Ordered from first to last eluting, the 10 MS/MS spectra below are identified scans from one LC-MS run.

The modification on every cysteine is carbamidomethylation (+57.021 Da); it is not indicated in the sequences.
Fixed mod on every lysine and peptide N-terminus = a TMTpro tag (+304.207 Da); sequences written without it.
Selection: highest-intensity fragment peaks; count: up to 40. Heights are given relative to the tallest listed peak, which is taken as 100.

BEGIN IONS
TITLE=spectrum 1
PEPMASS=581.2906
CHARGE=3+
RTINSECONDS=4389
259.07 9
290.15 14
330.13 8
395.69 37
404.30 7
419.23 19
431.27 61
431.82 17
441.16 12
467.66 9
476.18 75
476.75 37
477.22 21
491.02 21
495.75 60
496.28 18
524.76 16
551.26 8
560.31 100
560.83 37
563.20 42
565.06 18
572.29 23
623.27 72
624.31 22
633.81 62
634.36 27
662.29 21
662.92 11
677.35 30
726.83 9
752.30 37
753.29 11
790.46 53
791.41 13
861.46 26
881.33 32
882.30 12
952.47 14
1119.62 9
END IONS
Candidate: VTDGLAEEFGEDR (confidence 0.99)
Elemental formula: C68[13C]7H117N17[15N]2O28 | Precursor mass error: +0.5 ppm
Ions assigned:
290.15,y2+
395.69,b5++
404.30,b1+
419.23,y3+
431.27,b6++
441.16,y7++
467.66,y8-H2O++
476.18,y4+
476.75,y8++
495.75,b7++
551.26,b8-H2O++
560.31,b8++
623.27,y5+
624.31,y5+ 13C
633.81,b9++
662.29,b10++
677.35,b4+
726.83,b11++
752.30,y6+
753.29,y6+ 13C
790.46,b5+
791.41,b5+ 13C
861.46,b6+
881.33,y7+
882.30,y7+ 13C
952.47,y8+
1119.62,b8+

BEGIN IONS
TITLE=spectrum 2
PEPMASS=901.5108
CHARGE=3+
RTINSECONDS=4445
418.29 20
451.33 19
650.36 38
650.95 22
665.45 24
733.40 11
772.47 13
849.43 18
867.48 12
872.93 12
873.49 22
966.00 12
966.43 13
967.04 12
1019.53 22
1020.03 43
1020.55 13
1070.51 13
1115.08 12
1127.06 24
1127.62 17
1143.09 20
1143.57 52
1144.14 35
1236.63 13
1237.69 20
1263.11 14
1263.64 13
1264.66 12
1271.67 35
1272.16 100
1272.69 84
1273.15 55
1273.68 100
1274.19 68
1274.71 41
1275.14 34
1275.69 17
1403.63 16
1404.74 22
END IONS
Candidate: IGPTVWGSEGDKSDTIK (confidence 0.99)
Elemental formula: C102[13C]21H199N23[15N]6O37 | Precursor mass error: -0.1 ppm
Ions assigned:
418.29,b1+
451.33,y1+
650.36,y6++
665.45,y3+
772.47,b5+
849.43,y5-H2O+
867.48,y5+
872.93,y11++
966.43,y12++
1020.03,b14++
1070.51,b15++
1115.08,y15++
1127.06,b16++
1143.57,y16++
1403.63,b11+

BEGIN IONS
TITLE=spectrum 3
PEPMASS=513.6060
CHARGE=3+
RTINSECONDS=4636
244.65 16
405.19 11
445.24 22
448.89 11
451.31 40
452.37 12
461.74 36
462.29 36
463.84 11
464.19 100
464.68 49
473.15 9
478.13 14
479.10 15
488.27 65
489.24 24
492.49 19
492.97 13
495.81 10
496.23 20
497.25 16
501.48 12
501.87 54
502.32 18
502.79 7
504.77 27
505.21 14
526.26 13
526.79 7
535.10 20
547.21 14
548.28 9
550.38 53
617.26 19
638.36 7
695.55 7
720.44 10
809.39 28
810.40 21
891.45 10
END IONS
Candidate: LEFDLEPTDR (confidence 0.90)
Elemental formula: C62[13C]7H108N14[15N]2O23 | Precursor mass error: +0.8 ppm
Ions assigned:
244.65,y4++
461.74,b5++
488.27,y4+
489.24,y4+ 13C
526.26,b6++
547.21,b2+
617.26,y5+
809.39,b4+

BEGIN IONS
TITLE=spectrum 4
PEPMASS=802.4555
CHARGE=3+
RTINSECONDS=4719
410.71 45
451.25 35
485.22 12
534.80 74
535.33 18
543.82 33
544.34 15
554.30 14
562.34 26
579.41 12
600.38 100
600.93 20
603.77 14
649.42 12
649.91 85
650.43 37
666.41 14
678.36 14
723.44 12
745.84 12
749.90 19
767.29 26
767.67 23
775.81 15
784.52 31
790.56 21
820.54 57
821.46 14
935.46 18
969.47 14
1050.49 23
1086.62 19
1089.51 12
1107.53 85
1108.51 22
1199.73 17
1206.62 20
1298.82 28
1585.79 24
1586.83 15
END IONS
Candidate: GVTPGLGTVLVGDDPGSQK (confidence 0.99)
Elemental formula: C93[13C]14H179N23[15N]4O34 | Precursor mass error: -0.5 ppm
Ions assigned:
410.71,y5++
451.25,y1+
534.80,b9-H2O++
543.82,b9++
554.30,y8++
562.34,b3+
579.41,y2+
600.38,b10++
603.77,y9++
649.91,b11++
666.41,y3+
678.36,b12++
723.44,y4+
784.52,b14-H2O++
820.54,y5+
821.46,y5+ 13C
935.46,y6+
1050.49,y7+
1086.62,b9+
1089.51,y8-H2O+
1107.53,y8+
1108.51,y8+ 13C
1199.73,b10+
1206.62,y9+
1298.82,b11+
1585.79,b14+
1586.83,b14+ 13C

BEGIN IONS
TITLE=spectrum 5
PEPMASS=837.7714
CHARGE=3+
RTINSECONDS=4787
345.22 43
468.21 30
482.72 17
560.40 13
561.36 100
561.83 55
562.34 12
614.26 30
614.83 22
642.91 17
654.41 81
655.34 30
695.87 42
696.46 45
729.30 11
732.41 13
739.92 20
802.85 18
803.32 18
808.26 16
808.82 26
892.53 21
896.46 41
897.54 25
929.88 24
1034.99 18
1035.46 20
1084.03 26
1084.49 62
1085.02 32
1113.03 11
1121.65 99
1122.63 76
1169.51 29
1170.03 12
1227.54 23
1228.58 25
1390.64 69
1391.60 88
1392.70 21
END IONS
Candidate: AALTACYGDYPGAGGQPLVGLR (confidence 0.90)
Elemental formula: C105[13C]7H176N28[15N]2O33S | Precursor mass error: +0.5 ppm
Ions assigned:
345.22,y3+
560.40,b3+
561.36,y12++
614.26,b9++
642.91,y13++
654.41,y6+
655.34,y6+ 13C
695.87,b10++
729.30,y15++
732.41,b5+
808.82,b13++
892.53,b6+
896.46,y9+
897.54,y9+ 13C
929.88,b16++
1034.99,b18++
1084.49,b19++
1113.03,b20++
1121.65,y12+
1122.63,y12+ 13C
1169.51,b21++
1227.54,b9+
1390.64,b10+

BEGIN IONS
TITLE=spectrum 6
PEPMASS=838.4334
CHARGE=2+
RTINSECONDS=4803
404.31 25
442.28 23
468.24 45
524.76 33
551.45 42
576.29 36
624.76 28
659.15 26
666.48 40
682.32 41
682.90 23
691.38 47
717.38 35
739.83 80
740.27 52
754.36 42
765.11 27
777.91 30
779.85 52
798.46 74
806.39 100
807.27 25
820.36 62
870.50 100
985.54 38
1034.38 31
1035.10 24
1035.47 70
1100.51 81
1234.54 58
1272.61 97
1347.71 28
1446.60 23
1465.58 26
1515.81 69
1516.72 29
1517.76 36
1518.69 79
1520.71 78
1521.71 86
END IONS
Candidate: VGDDDIWELGPR (confidence 0.99)
Elemental formula: C68[13C]7H115N17[15N]2O24 | Precursor mass error: -0.9 ppm
Ions assigned:
404.31,b1+
442.28,y4+
576.29,b3+
691.38,b4+
806.39,b5+
807.27,b5+ 13C
870.50,y7+
985.54,y8+
1100.51,y9+
1234.54,b8+
1272.61,y11+
1347.71,b9+

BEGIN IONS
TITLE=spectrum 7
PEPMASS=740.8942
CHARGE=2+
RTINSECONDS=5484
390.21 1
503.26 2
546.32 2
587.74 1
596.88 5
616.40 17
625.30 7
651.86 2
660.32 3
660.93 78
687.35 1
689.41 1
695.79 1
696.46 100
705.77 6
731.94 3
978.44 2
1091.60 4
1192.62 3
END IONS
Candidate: VVWCELTGAAA (confidence 0.90)
Elemental formula: C60[13C]7H106N14[15N]2O19S | Precursor mass error: +1.5 ppm
Ions assigned:
390.21,y5+
689.41,b3+
731.94,p-H2O++
1091.60,b6+
1192.62,b7+

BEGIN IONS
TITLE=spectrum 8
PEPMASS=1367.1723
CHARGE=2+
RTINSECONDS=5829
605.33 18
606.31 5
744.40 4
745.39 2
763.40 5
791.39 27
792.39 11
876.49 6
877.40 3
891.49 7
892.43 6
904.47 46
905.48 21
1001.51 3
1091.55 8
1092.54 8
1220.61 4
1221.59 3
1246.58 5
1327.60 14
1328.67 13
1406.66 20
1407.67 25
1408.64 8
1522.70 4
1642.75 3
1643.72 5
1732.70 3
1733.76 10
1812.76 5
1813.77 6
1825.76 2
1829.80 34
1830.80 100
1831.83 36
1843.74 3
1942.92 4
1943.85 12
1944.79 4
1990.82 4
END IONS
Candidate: GQDGELPPNDWESIFGGPAWTR (confidence 0.90)
Elemental formula: C117[13C]7H178N30[15N]2O38 | Precursor mass error: +5.3 ppm
Ions assigned:
605.33,b3+
606.31,b3+ 13C
744.40,y7+
745.39,y7+ 13C
763.40,a5+
791.39,b5+
792.39,b5+ 13C
876.49,a6+
891.49,y8+
904.47,b6+
905.48,b6+ 13C
1001.51,b7+
1091.55,y10+
1220.61,y11+
1221.59,y11+ 13C
1327.60,b10+
1328.67,b10+ 13C
1406.66,y12+
1642.75,b12+
1732.70,y15+
1812.76,y16-NH3+
1813.77,y16-NH3+ 13C
1825.76,b14-NH3+
1829.80,y16+
1942.92,y17+

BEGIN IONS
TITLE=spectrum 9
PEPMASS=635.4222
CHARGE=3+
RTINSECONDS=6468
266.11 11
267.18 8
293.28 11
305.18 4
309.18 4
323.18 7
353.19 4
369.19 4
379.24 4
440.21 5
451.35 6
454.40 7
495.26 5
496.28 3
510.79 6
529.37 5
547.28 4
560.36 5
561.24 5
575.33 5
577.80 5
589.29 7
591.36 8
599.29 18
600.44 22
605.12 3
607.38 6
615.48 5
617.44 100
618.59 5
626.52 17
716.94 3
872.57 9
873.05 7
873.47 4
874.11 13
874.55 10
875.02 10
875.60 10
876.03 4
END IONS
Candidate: KAVLVIAELLAR (confidence 0.90)
Elemental formula: C76[13C]14H160N18[15N]4O21 | Precursor mass error: -1.7 ppm
Ions assigned:
716.94,b8++

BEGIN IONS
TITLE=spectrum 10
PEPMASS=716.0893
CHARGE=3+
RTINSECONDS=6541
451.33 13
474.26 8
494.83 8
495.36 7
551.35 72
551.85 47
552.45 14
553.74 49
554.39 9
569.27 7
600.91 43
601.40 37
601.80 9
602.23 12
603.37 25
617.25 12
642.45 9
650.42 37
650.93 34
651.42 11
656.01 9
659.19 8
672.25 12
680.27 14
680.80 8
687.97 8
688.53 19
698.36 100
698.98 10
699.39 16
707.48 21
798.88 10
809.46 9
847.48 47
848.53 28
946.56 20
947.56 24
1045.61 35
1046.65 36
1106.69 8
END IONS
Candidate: TLNAGLNIVVPFIDSIR (confidence 0.90)
Elemental formula: C92[13C]7H165N23[15N]2O27 | Precursor mass error: -1.0 ppm
Ions assigned:
474.26,y8++
494.83,b7++
551.35,b8++
600.91,b9++
603.37,y5+
650.42,b10++
698.98,b11++
847.48,y7+
848.53,y7+ 13C
946.56,y8+
1045.61,y9+

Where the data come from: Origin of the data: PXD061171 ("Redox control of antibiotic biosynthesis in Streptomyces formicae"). Origin (species): Streptomyces formicae. Sample details: material: whole-cell biomass; medium: SFM agar; time: 5 days growth. The digestion used trypsin. These are CID spectra acquired on Orbitrap Eclipse. Fragment masses are of low resolution, good to about 0.5 m/z.